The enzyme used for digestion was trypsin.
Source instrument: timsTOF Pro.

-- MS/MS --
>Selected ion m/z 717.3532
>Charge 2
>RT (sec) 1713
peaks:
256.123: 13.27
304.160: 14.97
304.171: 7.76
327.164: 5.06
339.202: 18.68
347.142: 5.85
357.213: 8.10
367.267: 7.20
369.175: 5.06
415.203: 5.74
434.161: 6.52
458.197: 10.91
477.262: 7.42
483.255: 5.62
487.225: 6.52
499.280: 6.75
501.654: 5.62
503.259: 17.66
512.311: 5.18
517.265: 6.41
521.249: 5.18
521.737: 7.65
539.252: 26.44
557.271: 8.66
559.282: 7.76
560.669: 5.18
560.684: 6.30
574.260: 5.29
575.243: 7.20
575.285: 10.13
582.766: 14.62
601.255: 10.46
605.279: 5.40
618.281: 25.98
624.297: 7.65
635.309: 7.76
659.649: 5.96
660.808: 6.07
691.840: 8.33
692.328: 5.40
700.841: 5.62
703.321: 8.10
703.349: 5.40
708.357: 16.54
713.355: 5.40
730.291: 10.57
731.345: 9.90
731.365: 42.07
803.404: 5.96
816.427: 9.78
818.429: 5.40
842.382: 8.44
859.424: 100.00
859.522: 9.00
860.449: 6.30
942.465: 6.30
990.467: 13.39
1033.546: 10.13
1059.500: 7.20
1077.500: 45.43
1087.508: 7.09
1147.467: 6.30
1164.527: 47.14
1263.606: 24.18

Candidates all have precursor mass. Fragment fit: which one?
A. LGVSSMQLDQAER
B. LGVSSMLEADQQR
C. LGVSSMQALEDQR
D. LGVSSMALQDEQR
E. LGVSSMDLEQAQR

A. Ion types: b and y; matched: 17 for A, 10 for B, 12 for C, 10 for D and 11 for E.

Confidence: 99%
Matched peaks:
304.160 → y2
339.202 → b4-H2O
357.213 → b4
487.225 → y8-NH3^2+
503.259 → y4
539.252 → y9^2+
557.271 → b6-H2O
574.260 → y10-NH3^2+
575.285 → b6
582.766 → y10^2+
601.255 → y5-NH3
618.281 → y5
660.808 → y12^2+
703.349 → b7
708.357 → precursor-H2O^2+
713.355 → y6-H2O
731.365 → y6
816.427 → b8
859.424 → y7
990.467 → y8
1059.500 → b10
1077.500 → y9
1164.527 → y10
1263.606 → y11